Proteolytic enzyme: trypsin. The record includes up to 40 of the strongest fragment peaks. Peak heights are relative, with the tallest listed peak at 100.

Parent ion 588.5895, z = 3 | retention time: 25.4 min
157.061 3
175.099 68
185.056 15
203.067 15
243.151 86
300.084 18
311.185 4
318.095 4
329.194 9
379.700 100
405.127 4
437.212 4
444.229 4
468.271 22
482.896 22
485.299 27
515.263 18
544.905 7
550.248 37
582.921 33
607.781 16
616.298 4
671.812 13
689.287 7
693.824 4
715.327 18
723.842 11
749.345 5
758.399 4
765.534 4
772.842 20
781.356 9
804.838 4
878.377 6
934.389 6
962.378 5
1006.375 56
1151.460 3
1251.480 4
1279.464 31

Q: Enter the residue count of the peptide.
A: Its length is 16 residues.

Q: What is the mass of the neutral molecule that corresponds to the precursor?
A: Take the m/z, subtract 1.00728, multiply what remains by 3, and you get 1762.747 Da.

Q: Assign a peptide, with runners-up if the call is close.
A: DSDSQSDRDSGEPGRR
Conf.: 0.99

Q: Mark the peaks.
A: {"y4+": 485.299, "y4++": 243.151, "y7+": 758.399, "y7++": 379.700, "y8++": 437.212, "y9++": 515.263, "y11++": 616.298, "y13++": 723.842, "y13+++": 482.896, "y14++": 781.356, "y15+++": 550.248, "b2+": 203.067, "b3+": 318.095, "b4+": 405.127, "b9+": 1006.375, "b12+": 1279.464, "y4-NH3+": 468.271, "y11-NH3++": 607.781, "y12-NH3++": 671.812, "y13-NH3++": 715.327, "y14-NH3++": 772.842, "b2-H2O+": 185.056, "b3-H2O+": 300.084, "a12+": 1251.480, "precursor-NH3+++": 582.921, "int. PGR": 311.185}